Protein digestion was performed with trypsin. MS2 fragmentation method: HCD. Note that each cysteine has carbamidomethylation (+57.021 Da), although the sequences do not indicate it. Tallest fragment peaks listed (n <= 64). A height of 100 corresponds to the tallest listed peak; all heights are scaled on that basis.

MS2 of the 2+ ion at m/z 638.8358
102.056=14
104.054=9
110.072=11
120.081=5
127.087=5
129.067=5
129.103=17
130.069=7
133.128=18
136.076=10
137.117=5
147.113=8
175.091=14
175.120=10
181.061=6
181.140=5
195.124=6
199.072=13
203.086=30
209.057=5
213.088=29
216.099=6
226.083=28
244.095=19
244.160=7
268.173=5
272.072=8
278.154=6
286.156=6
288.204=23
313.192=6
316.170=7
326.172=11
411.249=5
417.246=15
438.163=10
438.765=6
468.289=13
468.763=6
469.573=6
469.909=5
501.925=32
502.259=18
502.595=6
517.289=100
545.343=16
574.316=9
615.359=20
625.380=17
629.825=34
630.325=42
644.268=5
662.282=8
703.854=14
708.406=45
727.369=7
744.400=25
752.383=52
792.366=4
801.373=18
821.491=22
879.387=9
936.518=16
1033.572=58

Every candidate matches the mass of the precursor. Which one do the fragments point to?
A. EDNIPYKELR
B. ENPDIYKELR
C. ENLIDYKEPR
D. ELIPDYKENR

Option B: ENPDIYKELR.

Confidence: confident, 99%
Identified fragments: 517.289 y8 2+; 1033.572 y8; 708.406 y5; 630.325 precursor-NH3 2+; 629.825 precursor-H2O 2+; 213.088 int PD; 226.083 b2-H2O; 288.204 y2; 821.491 y6; 244.095 b2; 545.343 y4; 936.518 y7; 417.246 y3; 102.056 a1; 326.172 int PDI; 175.120 y1; 438.163 b4-H2O; 136.076 Imm-Y; 574.316 y9 2+; 216.099 a2; 468.763 y7 2+; 411.249 y6 2+